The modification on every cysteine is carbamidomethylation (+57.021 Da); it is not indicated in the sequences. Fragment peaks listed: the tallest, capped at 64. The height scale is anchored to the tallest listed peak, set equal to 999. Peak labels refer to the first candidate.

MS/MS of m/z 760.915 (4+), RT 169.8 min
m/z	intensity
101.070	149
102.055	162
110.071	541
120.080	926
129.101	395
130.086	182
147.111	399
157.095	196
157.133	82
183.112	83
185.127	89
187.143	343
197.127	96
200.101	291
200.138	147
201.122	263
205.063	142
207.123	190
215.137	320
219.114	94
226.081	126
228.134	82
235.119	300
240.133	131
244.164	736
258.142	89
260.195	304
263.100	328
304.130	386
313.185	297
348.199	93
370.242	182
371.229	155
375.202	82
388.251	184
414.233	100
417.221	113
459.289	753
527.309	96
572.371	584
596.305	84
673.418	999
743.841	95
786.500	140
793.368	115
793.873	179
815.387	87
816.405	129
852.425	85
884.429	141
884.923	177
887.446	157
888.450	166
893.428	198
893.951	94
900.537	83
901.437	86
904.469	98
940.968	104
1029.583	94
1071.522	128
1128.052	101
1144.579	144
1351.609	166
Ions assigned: 147.11 = y1 +K; 260.20 = y2 +I; 388.25 = y3 +Q; 459.29 = y4 +A; 572.37 = y5 +L; 673.42 = y6 +T; 786.50 = y7 +L; 900.54 = y8 +N; 1029.58 = y9 +E; 157.10 = b2 +VG; 304.13 = b3 +M[+15.9949]; 793.37 = b13++; 893.43 = b15++ +LS; 1128.05 = b19++; 130.09 = y1-NH3; 370.24 = y3-H2O; 371.23 = y3-NH3; 240.13 = b3-CH4SO; 884.43 = b15-H2O++; 884.92 = b15-NH3++; 940.97 = b16-H2O++; 129.10 = a2; 157.13 = LA-CO internal; 183.11 = LS-H2O internal; 185.13 = LA internal; 187.14 = LT-CO internal; 197.13 = LT-H2O internal; 200.10 = AQ internal; 200.14 = NL-CO internal; 201.12 = LS internal; 205.06 = GM[+15.9949] internal; 215.14 = LT internal; 228.13 = NL internal; 313.19 = LAQ internal; 348.20 = PHL internal; 375.20 = VFQ internal; 414.23 = TLAQ internal; 101.07 = imm. Q; 102.06 = imm. E; 110.07 = imm. H; 120.08 = imm. F; 793.87 = b13++ 13C
Shortlist:
1. VGM[+15.9949]VFQHFELFPHLSILENLTLAQIK, very high
Modified residues: oxidation on M3 | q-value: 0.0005 | Residues whose order the peaks leave open: V1-G2, V4-H13, L14-S15

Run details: Proteins were subjected to digestion with trypsin. MS2 spectra: HCD, acquired on Q Exactive.